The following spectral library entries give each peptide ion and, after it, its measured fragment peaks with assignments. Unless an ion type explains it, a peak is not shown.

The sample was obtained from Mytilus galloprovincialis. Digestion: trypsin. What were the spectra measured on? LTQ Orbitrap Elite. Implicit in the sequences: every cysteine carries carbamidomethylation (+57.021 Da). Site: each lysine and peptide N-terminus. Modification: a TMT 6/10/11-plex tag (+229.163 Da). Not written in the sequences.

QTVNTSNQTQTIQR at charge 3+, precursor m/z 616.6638
175.119 38 y1
230.113 15 internal QT
230.170 74 tag ion
358.229 30 b1
459.276 93 b2
517.310 38 y4
558.344 95 b3
644.392 17 a4
645.367 43 y5
672.386 100 b4
746.415 65 y6
773.437 40 b5
860.466 23 b6
874.475 29 y7
Chance of being right: 99%

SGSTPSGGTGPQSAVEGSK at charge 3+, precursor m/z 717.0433
230.170 100 tag ion
376.277 41 y1
461.257 25 b3
520.331 43 y3
562.302 49 b4
649.371 53 y4
746.381 22 b6
748.438 26 y5
819.476 27 y6
860.435 27 b8
1018.496 72 b10
Chance of being right: 99%

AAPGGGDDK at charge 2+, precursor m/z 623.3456
230.170 100 tag ion
273.212 31 a1
301.207 75 b1
344.249 33 a2
372.244 61 b2
376.276 48 y1
384.150 4 internal PGGGD
491.302 31 y2
499.179 7 internal PGGGDD
663.351 7 y4
720.375 7 y5
755.387 14 b7
777.395 26 y6
856.437 4 y7-H2O
870.413 15 b8
874.446 97 y7
945.484 35 y8
1245.683 21 precursor
Chance of being right: 99%